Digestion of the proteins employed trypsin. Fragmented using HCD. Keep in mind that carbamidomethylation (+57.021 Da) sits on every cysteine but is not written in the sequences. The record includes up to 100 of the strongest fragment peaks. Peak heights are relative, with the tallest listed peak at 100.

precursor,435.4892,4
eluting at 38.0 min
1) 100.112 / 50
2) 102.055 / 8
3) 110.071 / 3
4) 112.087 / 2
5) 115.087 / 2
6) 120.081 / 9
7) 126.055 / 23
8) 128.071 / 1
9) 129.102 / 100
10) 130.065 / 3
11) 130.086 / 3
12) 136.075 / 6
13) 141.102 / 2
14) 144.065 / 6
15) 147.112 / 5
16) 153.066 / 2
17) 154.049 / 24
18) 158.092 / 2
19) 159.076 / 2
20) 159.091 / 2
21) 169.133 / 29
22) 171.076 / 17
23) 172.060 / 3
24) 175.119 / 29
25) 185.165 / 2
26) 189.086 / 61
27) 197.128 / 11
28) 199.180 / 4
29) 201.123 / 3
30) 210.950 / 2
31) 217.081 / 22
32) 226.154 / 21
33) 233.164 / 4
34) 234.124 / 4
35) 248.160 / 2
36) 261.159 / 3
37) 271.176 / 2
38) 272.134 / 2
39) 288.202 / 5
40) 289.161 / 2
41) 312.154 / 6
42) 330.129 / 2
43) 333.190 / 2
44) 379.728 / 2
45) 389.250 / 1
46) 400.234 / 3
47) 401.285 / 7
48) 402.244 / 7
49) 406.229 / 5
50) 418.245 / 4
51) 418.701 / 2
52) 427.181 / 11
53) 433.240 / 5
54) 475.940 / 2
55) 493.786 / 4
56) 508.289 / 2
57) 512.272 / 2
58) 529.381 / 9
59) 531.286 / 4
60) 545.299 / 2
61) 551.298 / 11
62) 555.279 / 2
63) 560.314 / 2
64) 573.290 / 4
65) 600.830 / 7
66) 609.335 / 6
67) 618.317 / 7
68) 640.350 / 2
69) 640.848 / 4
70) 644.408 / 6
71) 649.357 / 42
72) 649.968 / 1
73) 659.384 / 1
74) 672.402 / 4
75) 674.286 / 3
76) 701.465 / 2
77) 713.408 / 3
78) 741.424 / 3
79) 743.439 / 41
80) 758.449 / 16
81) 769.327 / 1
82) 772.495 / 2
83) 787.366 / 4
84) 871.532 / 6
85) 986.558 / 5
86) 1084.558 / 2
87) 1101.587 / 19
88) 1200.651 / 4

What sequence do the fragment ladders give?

The precursor appears at m/z 435.4892 with charge 4+; its neutral mass is 1737.928 Da.

y ladder as read from the C-terminus, with water plus a proton (19.018) as the base:
y1 175.119: +156.101 = R
y2 288.202: +113.083 = L/I
y3 401.285: +113.083 = L/I
y4 529.381: +128.096 = K
y5 644.408: +115.027 = D
y6 758.449: +114.041 = N
y7 871.532: +113.083 = L/I
y8 986.558: +115.026 = D
y9 1101.587: +115.029 = D
y10 1200.651: +99.064 = V
From the final y ion to the whole peptide (MH+): 538.28 = a stretch of undetermined residues

Result: [538.28 Da]VDDLNDKLLR, incomplete where a mass is shown. L is written for L/I.

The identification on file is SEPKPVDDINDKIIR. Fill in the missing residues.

SEPKP accounts for the 538.28 gap (calc. 538.275).
Whole peptide: calculated 1737.926 Da, measured 1737.928.

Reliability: 99%
Labelled peaks: imm. E = 102.055, imm. R-17 = 112.087, y1-17 = 158.092, y1 = 175.119, a2 = 189.086, b2 = 217.081, y2-17 = 271.176, y2 = 288.202, internal PVD = 312.154, internal VDD = 330.129, y6^2 = 379.728, y3 = 401.285, internal PVDD = 427.181, y11^3 = 433.240, y12^3 = 475.940, y8^2 = 493.786, y13^3 = 508.289, y4 = 529.381, y9^2 = 551.298, y10^2 = 600.830, y11-18^2 = 640.350, y11-17^2 = 640.848, y5 = 644.408, y11^2 = 649.357, y12^2 = 713.408, y6-17 = 741.424, y6 = 758.449, y7 = 871.532, y8 = 986.558, y9-17 = 1084.558, y9 = 1101.587, y10 = 1200.651